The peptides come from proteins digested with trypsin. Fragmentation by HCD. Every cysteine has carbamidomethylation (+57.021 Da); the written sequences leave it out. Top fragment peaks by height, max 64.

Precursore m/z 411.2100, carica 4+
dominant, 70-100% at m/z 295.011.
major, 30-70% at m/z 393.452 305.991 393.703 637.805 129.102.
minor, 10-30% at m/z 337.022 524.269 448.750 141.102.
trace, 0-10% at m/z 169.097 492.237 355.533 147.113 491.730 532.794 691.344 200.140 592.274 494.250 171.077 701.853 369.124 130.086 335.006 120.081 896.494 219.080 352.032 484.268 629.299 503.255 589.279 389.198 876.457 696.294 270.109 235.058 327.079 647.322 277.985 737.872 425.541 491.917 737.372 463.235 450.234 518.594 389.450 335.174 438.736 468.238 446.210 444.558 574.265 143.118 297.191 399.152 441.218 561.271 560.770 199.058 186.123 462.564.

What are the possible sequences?
APAKPGDEGKVEQGMK
Confidence: 0.99
Close rivals: n/a

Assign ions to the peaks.
- y_1-18, 129.102
- y_1-17, 130.086
- a_2, 141.102
- y_1, 147.113
- b_2, 169.097
- int PGD, 270.109
- int PAK, 297.191
- y_3, 335.174
- y_15^4+, 393.452
- y_15^4+ M+1, 393.703
- int PGDE, 399.152
- y_12^3+, 425.541
- y_8^2+, 438.736
- y_4-17, 446.210
- y_4, 463.235
- y_13^3+, 468.238
- y_14^3+, 491.917
- y_9-18^2+, 494.250
- y_9^2+, 503.255
- y_15^3+, 524.269
- y_10^2+, 560.770
- y_10^2+ M+1, 561.271
- y_5-18, 574.265
- y_11^2+, 589.279
- y_5, 592.274
- y_12-17^2+, 629.299
- y_12^2+, 637.805
- y_6, 691.344
- y_13^2+, 701.853
- y_14^2+, 737.372
- y_14^2+ M+1, 737.872
- y_8, 876.457